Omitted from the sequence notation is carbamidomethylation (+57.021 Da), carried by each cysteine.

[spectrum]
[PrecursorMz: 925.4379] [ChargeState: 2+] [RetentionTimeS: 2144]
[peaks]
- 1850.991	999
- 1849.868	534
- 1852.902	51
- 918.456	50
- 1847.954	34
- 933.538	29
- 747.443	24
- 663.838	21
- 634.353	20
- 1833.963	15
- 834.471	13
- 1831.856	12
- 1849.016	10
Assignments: parent = 1849.868
Ranking:
- [-17.0265]-QAIEWDGKDDFGSTVAK (confidence 60%)
Another precursor seems to contribute: KGVSYVLSVPVNNTSGTK/2 at m/z 925.51, with b6 = 634.353, b7 = 747.443, b8 = 834.471, b9 = 933.538

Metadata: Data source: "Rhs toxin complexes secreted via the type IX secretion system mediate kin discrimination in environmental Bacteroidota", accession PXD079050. The analysed material came from Chryseobacterium nematophagum. The sample: material: culture supernatant (secreted proteins); genotype: wild type; time: overnight culture; extract: TCA precipitation. The sample was digested using trypsin. The mass spectrometer was timsTOF HT.